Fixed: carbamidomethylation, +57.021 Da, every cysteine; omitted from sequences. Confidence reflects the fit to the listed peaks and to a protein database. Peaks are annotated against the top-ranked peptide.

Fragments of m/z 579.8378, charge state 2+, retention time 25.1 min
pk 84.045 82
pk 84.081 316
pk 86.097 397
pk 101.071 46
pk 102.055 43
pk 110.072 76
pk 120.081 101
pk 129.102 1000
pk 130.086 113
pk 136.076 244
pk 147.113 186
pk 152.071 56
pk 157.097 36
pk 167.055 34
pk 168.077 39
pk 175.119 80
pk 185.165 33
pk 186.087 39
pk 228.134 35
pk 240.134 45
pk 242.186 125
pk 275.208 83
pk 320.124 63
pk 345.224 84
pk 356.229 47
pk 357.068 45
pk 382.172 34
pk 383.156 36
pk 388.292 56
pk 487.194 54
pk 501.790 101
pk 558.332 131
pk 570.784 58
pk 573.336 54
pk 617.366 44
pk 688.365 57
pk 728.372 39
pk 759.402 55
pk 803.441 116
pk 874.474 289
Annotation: 147.11 y1 +K; 275.21 y2 +K; 388.29 y3 +I; 617.37 y5 +ND; 803.44 y6 +W; 874.47 y7 +A; 501.79 y8++ +K; 157.10 b1 +[Carbamyl]-L; 356.23 b3 +KA; 130.09 y1-NH3; 129.10 a1; 242.19 internal-IK; 487.19 internal-AWND; 84.08 Imm-K-NH3; 86.10 Imm-L/I
Likeliest peptide: [Carbamyl]-LKAWNDIKK
Match probability: 0.90
Could also be: none found
Modifications: carbamylation on the N-terminus | Calculated mass: 1157.6557 Da | Mass error: +4.6 ppm | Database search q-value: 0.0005 | Protein match: Large ribosomal subunit protein uL4 (Rpl4, Q9D8E6) | Protein's organism: Mus musculus | Neutral mass: 1157.661 Da | Residues whose order the peaks leave open: N5-D6

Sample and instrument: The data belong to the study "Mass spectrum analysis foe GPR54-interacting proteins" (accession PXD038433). The sample originates from Mus musculus. Conditions of this sample: strain: RAW264.7; material: macrophage cell line whole-cell lysate; time: 20 minutes; extract: anti-Gpr54 immunoprecipitation, on-bead tryptic digest. Proteins were proteolysed with trypsin. The mass spectrometer used was Q Exactive, with HCD as the fragmentation method.